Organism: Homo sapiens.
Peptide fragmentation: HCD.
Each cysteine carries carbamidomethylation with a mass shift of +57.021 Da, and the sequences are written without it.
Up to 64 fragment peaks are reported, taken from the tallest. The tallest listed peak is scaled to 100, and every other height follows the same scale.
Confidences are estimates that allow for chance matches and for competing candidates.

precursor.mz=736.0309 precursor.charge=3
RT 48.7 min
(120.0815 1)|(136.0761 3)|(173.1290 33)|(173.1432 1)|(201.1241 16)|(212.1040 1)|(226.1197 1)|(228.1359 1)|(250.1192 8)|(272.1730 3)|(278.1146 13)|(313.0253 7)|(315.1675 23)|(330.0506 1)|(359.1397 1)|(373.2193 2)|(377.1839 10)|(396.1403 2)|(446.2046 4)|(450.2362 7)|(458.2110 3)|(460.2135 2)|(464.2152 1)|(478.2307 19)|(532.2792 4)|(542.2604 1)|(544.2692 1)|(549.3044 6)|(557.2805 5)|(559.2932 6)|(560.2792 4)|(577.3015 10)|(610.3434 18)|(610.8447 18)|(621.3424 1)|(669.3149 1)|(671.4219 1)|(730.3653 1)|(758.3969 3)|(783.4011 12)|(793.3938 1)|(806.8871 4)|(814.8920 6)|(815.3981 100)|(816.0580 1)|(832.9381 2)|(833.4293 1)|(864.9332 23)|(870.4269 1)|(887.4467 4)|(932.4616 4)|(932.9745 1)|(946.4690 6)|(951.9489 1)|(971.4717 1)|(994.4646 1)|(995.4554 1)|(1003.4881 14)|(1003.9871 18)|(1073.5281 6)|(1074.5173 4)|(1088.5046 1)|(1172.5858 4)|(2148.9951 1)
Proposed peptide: SINYVPNM[Oxidation]VVWEHTFTPR
Probability: 99%
Precursor mass error: +1.4 ppm
Share of listed intensity explained: 80%
From protein: Nck-associated protein 1 (NCKAP1, Q9Y2A7)
Position in protein: 688-705
Stretches of unproven order: S1-I2, P6-V9, T14-F15, P17-R18
Peak identities:
(120.0815 1) (imm F)|(136.0761 3) (imm Y)|(173.1290 33) (a(2))|(173.1432 1) (?)|(201.1241 16) (b(2))|(212.1040 1) (int. PN)|(226.1197 1) (?)|(228.1359 1) (int. IN)|(250.1192 8) (int. NY-CO)|(272.1730 3) (y(2))|(278.1146 13) (int. NY)|(313.0253 7) (?)|(315.1675 23) (b(3))|(330.0506 1) (?)|(359.1397 1) (int. PNM[Oxidation])|(373.2193 2) (y(3))|(377.1839 10) (int. NYV)|(396.1403 2) (?)|(446.2046 4) (?)|(450.2362 7) (a(4))|(458.2110 3) (int. VPNM[Oxidation])|(460.2135 2) (?)|(464.2152 1) (?)|(478.2307 19) (b(4))|(532.2792 4) (?)|(542.2604 1) (?)|(544.2692 1) (?)|(549.3044 6) (a(5))|(557.2805 5) (int. PNM[Oxidation]VV)|(559.2932 6) (b(5)-H2O)|(560.2792 4) (b(5)-NH3)|(577.3015 10) (b(5))|(610.3434 18) (?)|(610.8447 18) (?)|(621.3424 1) (y(5))|(669.3149 1) (?)|(671.4219 1) (?)|(730.3653 1) (precursor-NH3+++)|(758.3969 3) (y(6))|(783.4011 12) (y(13)-CH4SO++)|(793.3938 1) (?)|(806.8871 4) (y(13)-NH3++)|(814.8920 6) (?)|(815.3981 100) (y(13)++)|(816.0580 1) (?)|(832.9381 2) (y(14)-CH4SO++)|(833.4293 1) (?)|(864.9332 23) (y(14)++)|(870.4269 1) (?)|(887.4467 4) (y(7))|(932.4616 4) (?)|(932.9745 1) (?)|(946.4690 6) (y(15)++)|(951.9489 1) (?)|(971.4717 1) (?)|(994.4646 1) (?)|(995.4554 1) (?)|(1003.4881 14) (y(16)++)|(1003.9871 18) (y(16)++ isotope)|(1073.5281 6) (y(8))|(1074.5173 4) (?)|(1088.5046 1) (?)|(1172.5858 4) (y(9))|(2148.9951 1) (?)